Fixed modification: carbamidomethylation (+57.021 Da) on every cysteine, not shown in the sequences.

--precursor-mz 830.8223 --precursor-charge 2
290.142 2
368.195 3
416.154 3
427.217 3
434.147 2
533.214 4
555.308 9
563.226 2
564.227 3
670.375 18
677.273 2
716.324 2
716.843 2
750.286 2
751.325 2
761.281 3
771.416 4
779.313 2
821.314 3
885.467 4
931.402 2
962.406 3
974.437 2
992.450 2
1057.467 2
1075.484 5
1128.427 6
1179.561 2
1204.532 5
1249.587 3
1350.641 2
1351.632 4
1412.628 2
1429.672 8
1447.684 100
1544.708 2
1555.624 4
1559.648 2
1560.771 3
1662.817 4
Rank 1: SCWVCFATDEDDR (prob. 90%)
Elemental formula: C68H97N19O26S2
Theoretical neutral mass: 1659.6294 Da
Error: +0.4 ppm
Intensity explained: 9%
Cleavages seen: 5 of 12
Protein's organism: Mus musculus
Precursor neutral mass: 1659.630 Da
Residues whose order the peaks leave open: S1-W3, C5-F6, T8-D11, D12-R13
Assigned peaks:
ion	m/z
y9	1128.427
y12-H2O	1555.624
b4	533.214
y7	821.314
b3	434.147
y6	750.286
y2	290.142

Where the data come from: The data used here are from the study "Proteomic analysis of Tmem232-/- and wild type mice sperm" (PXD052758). Organism of origin: Mus musculus. Sample details: material: sperm from caudal epididymis; time: 8 weeks old; multiplexed genotypes: Tmem232 knockout and wild type. Proteins were cut into peptides with trypsin. MS/MS acquired on timsTOF Pro. Multiply charged fragments may be listed at their singly charged m/z, since the data were charge-deconvoluted.